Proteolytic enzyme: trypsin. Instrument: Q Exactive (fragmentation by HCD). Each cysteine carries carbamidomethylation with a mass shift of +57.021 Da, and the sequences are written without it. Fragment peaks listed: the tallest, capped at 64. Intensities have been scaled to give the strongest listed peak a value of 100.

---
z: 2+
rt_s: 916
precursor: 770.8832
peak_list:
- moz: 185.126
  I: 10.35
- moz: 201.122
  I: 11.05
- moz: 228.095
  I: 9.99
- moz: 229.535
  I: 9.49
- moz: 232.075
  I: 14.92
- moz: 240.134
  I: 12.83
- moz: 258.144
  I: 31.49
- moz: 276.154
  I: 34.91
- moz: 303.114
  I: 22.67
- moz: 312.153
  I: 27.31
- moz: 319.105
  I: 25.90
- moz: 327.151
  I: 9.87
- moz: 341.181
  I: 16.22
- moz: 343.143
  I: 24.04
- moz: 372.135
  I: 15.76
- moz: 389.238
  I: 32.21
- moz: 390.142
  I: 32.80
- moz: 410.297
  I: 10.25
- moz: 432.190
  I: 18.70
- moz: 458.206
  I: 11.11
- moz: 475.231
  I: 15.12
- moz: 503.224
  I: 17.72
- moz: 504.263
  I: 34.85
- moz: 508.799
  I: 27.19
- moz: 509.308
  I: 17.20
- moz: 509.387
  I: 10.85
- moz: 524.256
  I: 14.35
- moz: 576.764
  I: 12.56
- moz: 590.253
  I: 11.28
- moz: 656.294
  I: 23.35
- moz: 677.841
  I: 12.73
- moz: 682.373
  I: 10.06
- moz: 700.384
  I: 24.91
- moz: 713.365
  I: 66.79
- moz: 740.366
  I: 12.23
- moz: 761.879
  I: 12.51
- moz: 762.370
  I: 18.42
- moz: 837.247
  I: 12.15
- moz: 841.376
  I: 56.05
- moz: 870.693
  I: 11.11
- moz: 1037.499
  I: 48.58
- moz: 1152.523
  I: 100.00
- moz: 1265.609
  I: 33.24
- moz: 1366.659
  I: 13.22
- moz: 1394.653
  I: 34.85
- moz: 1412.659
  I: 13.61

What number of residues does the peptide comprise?
14 residues long.

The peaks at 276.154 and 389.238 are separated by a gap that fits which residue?
Subtraction gives 113.084, which matches the residue mass of leucine or isoleucine (L/I) (113.084).

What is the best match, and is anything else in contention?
{"DAPRTDNAPVDLEK": "99%"}

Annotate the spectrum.
y(2)-H2O 258.14
y(2) 276.15
int. PVD 312.15
y(3) 389.24
y(4) 504.26
b(11)++ 576.76
b(6) 656.29
y(12)++ 677.84
y(6)-H2O 682.37
y(6) 700.38
y(13)++ 713.37
precursor-H2O++ 761.88
precursor-NH3++ 762.37
b(8) 841.38
b(10) 1037.50
b(11) 1152.52
b(12) 1265.61
a(13) 1366.66
b(13) 1394.65

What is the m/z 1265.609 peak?
m/z 1265.609 is b(12): the first 12 residues (DAPRTDNAPVDL), charge 1+.